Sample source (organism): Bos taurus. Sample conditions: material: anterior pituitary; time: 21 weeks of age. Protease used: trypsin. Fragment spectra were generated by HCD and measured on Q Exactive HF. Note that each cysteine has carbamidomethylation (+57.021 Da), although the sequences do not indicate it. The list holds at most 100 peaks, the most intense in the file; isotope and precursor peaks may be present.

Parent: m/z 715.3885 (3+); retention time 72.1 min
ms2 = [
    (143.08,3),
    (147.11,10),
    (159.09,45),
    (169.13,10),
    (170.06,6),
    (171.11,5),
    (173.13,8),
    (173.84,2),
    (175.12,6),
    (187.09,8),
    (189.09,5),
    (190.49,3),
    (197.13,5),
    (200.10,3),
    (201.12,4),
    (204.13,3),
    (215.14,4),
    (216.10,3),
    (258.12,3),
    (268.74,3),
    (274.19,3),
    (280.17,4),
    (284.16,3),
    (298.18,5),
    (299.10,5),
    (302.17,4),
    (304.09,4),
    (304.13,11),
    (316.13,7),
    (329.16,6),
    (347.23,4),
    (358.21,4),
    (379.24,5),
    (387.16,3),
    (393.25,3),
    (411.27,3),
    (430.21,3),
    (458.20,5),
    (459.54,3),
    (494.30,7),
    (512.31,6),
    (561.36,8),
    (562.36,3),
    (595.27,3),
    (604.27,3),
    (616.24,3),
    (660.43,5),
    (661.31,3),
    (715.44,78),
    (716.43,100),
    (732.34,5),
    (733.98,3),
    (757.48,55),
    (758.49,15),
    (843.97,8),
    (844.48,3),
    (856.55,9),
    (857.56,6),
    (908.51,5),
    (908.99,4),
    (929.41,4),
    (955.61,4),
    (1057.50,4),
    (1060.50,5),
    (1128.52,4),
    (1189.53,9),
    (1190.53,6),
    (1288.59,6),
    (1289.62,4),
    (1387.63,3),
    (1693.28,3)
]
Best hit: AAWEAGRFGNEVVPVTITVK (0.99)
PTMs: none
Monoisotopic mass: 2143.1426 Da
Precursor error: +0.5 ppm
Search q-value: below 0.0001
From protein: Acetyl-CoA acetyltransferase, mitochondrial (ACAT1, Q29RZ0)
Protein positions: 219-238
Organism: Bos taurus
Order not fixed by the main ion series: A5-N10, T16-I17, T18-V19
Annotated peaks: b2 (143.08), y1 (147.11), immonium W (159.09), internal-VP-CO (169.13), internal-VT-CO (173.13), internal-VP (197.13), internal-VT (201.12), internal-TI (215.14), internal-AW (258.12), internal-PVT-H2O (280.17), internal-PVT (298.18), internal-WE (316.13), b3 (329.16), y3 (347.23), y7++ (379.24), a4 (430.21), b4 (458.20), internal-PVTIT (512.31), y5 (561.36), y5 isotope (562.36), b11++ (595.27), y6 (660.43), y7 (757.48), y7 isotope (758.49), y16++ (843.97), y16++ isotope (844.48), y8 (856.55), y8 isotope (857.56), y17++ (908.51), b9-NH3 (929.41), y9 (955.61), b10 (1060.50), b11 (1189.53), b11 isotope (1190.53), b12 (1288.59)